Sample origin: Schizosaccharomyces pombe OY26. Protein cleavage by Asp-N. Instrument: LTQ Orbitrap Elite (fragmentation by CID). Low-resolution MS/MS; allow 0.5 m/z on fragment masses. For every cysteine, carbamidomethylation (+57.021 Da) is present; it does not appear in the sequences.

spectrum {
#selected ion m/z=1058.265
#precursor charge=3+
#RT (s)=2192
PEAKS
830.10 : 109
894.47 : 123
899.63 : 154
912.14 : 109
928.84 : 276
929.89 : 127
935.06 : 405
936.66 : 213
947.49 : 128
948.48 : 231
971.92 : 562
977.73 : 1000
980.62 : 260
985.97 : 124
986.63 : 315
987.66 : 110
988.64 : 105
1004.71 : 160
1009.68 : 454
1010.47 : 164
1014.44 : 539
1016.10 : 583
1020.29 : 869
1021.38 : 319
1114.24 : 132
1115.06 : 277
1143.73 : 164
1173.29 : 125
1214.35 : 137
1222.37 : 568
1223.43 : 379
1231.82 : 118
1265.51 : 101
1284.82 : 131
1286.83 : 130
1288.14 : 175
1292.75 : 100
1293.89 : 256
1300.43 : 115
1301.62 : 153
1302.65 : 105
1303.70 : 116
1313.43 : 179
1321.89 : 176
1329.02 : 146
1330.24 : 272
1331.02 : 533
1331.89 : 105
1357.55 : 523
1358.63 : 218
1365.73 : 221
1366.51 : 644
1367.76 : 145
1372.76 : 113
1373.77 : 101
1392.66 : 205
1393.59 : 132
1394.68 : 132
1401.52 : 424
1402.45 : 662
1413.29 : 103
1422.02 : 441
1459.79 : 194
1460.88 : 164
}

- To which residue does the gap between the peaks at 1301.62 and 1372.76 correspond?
  The interval measures 71.14 and matches alanine (A), residue mass 71.04.

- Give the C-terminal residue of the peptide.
  Lysine, written K.

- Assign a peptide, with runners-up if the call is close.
    DKKAASESEKKAIKAKSAASSARGQAIKNAK: 99%

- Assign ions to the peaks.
  y30+++ 1020.29, y24++ 1222.37, b19++ 971.92, b27++ 1357.55, b30+++ 1009.68, y28++ 1401.52, y26++ 1330.24, y27++ 1365.73, b18++ 936.66, y15 1459.79, y15 isotope 1460.88, y11 1143.73, y13 1301.62, y22++ 1114.24, y25++ 1286.83, y14 1372.76, y17++ 830.10, y13 isotope 1302.65, b25++ 1265.51, y14 isotope 1373.77